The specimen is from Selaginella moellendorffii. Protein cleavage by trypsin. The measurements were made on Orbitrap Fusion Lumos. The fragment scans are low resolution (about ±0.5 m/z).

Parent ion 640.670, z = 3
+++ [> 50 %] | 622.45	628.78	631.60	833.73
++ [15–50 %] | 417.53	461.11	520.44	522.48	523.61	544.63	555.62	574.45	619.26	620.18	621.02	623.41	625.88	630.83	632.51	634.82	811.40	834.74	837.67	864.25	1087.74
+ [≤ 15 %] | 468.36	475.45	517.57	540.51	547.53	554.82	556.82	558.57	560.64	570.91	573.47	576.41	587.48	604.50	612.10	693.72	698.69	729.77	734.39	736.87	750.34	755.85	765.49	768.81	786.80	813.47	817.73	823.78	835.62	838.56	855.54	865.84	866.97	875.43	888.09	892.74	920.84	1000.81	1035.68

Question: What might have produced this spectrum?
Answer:
#1 HLTDVVDGYSPTLPHLR (95%)

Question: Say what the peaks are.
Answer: y8^2+ = 461.11; y4 = 522.48; b10^2+ = 544.63; y10^2+ = 570.91; y11^2+ = 628.78; y7 = 833.73; y7 13C = 834.74; b8 = 837.67; b8 13C = 838.56; y8 = 920.84; b10 = 1087.74

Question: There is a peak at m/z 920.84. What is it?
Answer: mz=920.84; ion=y8; description=the last 8 residues (SPTLPHLR), charge 1+

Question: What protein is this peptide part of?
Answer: glutamate synthase (ferredoxin) (SELMODRAFT_155359, D8SHF8), residues 891 to 907; it is shared, with other genes numbering 1.

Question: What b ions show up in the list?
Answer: b8 and b10.